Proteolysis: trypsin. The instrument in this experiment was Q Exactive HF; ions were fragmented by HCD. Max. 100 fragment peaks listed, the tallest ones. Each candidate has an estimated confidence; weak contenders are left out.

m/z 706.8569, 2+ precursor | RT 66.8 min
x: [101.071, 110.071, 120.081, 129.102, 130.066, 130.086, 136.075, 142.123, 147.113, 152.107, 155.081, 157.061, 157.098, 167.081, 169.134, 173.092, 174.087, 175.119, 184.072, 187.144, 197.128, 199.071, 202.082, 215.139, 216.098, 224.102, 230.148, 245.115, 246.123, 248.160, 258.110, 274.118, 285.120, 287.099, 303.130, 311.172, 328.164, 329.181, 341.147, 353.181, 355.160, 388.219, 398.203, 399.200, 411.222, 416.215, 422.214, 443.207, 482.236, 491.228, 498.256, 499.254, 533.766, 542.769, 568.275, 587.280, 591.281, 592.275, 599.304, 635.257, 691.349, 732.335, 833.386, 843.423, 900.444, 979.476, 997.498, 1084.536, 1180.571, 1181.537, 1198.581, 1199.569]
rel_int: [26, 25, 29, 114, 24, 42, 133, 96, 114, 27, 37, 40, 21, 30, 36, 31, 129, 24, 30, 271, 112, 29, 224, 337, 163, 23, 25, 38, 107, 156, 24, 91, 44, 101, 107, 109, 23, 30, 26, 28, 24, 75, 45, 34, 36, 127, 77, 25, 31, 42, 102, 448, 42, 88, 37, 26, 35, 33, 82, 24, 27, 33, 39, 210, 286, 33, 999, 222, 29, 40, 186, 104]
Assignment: LTNSPGPFTSYTK
Assignment confidence: 99%
Monoisotopic mass: 1411.6983 Da; Bonds covered: 10 of 12; Order taken from the database: L1-T2, P7-F8
Fragment assignments: 120.081 imm F; 129.102 y1-H2O+; 130.086 y1-NH3+; 136.075 imm Y; 147.113 y1+; 155.081 internal-PG; 174.087 internal-NS-CO; 184.072 internal-NS-H2O; 187.144 a2+; 197.128 b2-H2O+; 202.082 internal-NS; 215.139 b2+; 216.098 internal-TN; 230.148 y2-H2O+; 248.160 y2+; 285.120 internal-TNS-H2O; 303.130 internal-TNS; 311.172 b3-H2O+; 329.181 b3+; 388.219 a4+; 398.203 b4-H2O+; 399.200 internal-PGPF; 411.222 y3+; 416.215 b4+; 422.214 y7++; 498.256 y4+; 499.254 y9++; 533.766 y10-H2O++; 542.769 y10++; 587.280 internal-PGPFTS; 591.281 y11-NH3++; 599.304 y5+; 843.423 y7+; 900.444 y8+; 997.498 y9+; 1084.536 y10+; 1180.571 y11-H2O+; 1181.537 y11-NH3+; 1198.581 y11+